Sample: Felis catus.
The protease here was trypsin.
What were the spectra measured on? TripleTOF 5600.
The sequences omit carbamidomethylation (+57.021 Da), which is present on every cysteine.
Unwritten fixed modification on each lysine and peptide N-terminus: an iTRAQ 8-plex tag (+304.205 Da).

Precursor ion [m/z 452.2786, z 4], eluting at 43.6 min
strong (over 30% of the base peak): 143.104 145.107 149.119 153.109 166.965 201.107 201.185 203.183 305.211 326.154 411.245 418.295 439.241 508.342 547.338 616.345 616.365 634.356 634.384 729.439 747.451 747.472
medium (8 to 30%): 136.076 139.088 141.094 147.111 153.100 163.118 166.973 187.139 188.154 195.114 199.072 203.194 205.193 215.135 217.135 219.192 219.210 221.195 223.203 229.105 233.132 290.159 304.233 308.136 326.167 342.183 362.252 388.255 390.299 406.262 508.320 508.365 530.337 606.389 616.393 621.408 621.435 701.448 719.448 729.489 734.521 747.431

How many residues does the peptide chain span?
It has 11 residues.

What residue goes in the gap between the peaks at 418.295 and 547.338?
A residue mass of 129.043, that of glutamate (E), matches the observed gap of 129.043.

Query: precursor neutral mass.
1805.085 Da = 4 × (m/z − 1.00728).

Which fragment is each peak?
508.34 y2, 621.44 y3, 734.52 y4, 530.34 y7(2+), 418.30 b1, 547.34 b2, 747.45 b4, 616.37 b3-18, 729.44 b4-18, 390.30 a1, 326.15 int PPM, 439.24 int LPPM

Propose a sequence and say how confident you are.
IESLPPMIIGK - 0.99

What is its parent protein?
Leucine rich repeat containing 57 (LRRC57, A0ABI7XS16), residues 50 to 60.